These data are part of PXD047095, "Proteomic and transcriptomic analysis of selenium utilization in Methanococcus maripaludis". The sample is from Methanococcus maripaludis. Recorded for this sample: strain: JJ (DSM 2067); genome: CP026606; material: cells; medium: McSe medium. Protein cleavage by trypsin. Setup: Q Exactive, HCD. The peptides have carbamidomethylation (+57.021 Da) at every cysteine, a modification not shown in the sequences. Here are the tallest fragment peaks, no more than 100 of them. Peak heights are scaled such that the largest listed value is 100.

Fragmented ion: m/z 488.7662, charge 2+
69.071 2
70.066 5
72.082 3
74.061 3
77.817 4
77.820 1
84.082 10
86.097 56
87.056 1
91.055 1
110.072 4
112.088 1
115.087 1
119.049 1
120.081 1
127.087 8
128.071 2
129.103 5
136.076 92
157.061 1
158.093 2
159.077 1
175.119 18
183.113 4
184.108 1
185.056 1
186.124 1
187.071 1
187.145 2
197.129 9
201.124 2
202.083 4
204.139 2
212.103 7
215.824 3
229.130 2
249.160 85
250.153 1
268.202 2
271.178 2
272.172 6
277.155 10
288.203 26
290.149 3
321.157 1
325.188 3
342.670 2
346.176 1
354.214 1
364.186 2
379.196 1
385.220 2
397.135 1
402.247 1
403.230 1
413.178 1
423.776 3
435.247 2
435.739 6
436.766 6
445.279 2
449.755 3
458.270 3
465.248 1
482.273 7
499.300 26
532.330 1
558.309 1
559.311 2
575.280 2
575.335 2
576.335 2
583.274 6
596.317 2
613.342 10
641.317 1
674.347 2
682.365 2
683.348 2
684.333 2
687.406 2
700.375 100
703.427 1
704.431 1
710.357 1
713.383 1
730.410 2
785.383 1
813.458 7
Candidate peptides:
#1 YISNPNIR: confident
Calculated monoisotopic mass: 975.5138 Da; Explained intensity: 77%; Bond coverage: 7 of 7; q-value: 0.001; Observed mass: 975.518 Da; Termini: one end was not made by the enzyme; Stretches of unproven order: none
Marked peaks:
mz,ion
175.119,y1
288.203,y2
402.247,y3
499.300,y4
250.153,y4++
613.342,y5
700.375,y6
813.458,y7
277.155,b2
364.186,b3
575.280,b5
158.093,y1-NH3
271.178,y2-NH3
385.220,y3-NH3
482.273,y4-NH3
596.317,y5-NH3
682.365,y6-H2O
683.348,y6-NH3
346.176,b3-H2O
785.383,b7-NH3
249.160,a2
183.113,internal-IS-H2O
184.108,internal-NP-CO
201.124,internal-IS
202.083,internal-SN
212.103,internal-NP
325.188,internal-PNI
413.178,internal-SNPN
70.066,imm. P
86.097,imm. L/I
87.056,imm. N
112.088,imm. R-NH3
136.076,imm. Y